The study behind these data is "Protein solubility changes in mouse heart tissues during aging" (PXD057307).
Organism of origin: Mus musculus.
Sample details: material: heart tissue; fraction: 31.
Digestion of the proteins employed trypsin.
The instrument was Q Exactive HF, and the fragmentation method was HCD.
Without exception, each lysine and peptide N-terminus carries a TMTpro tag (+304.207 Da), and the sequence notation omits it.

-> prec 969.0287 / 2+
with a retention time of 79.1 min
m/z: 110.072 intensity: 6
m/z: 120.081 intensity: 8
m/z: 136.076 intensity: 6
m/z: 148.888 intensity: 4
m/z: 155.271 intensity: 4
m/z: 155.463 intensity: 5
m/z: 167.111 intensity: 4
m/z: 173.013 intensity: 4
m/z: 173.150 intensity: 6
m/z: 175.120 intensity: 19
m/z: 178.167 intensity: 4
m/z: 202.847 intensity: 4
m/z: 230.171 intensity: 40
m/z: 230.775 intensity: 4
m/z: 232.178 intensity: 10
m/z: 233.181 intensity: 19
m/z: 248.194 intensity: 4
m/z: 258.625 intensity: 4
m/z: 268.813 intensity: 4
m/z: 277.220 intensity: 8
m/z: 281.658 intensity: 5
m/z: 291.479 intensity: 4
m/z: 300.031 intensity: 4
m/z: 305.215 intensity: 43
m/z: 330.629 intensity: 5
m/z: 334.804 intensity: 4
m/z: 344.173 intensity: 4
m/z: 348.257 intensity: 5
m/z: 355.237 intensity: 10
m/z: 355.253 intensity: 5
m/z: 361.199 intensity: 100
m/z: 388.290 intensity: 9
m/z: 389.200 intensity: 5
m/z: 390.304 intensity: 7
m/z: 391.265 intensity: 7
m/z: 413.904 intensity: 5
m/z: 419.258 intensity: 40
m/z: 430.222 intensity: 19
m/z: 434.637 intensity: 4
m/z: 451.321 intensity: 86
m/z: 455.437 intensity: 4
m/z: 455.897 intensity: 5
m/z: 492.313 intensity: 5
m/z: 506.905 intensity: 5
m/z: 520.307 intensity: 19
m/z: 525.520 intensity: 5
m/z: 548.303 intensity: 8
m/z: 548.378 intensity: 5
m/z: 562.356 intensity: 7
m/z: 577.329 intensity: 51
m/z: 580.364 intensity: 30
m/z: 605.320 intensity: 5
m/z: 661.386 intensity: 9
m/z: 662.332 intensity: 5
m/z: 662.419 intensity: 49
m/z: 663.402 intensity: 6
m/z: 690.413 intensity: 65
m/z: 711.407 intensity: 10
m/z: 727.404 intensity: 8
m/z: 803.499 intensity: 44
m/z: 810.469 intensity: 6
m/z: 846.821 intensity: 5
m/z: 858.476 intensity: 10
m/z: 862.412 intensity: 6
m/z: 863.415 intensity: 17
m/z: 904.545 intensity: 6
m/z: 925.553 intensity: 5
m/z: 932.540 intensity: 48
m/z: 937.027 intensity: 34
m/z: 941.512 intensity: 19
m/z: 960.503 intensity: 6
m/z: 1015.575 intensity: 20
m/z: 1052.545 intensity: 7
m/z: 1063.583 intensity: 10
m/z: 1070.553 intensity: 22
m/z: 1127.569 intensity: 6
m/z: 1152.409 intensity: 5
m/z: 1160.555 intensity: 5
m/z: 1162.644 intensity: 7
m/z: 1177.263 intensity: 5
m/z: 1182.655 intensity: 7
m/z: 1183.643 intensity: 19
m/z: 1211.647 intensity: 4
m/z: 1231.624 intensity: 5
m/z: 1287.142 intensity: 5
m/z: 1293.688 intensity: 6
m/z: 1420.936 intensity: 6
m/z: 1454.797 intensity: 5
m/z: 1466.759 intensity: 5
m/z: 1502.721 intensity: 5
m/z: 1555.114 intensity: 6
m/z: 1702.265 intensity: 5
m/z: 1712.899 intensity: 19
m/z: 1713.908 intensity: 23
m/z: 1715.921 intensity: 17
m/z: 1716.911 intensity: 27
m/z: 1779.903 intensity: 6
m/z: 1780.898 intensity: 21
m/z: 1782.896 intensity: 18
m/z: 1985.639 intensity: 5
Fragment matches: {"imm F": 120.081, "intact tag": 305.215, "a1": 391.265, "b1": 419.258, "y1": 451.321, "a2": 492.313, "b2": 520.307, "y2-18": 562.356, "b3": 577.329, "y2": 580.364, "a4": 662.419, "b4": 690.413, "y3": 711.407, "b5": 803.499, "y4": 858.476, "a6": 904.545, "b6": 932.540, "precursor-64(2+)": 937.027, "y5-64": 941.512, "b7-64": 1015.575, "y6-64": 1070.553, "b8-64": 1162.644, "y7-64": 1183.643, "b9-64": 1293.688, "y10-64": 1454.797}
ID: NTGIIEM[+15.9949]FMEK
Estimated confidence: 0.80
Not ruled out: NTGIIEMFM[+15.9949]EK (0.20)
From protein: Myomesin-1 (Myom1, Q62234)
Species: Mus musculus
Neutral mass: 1936.043 Da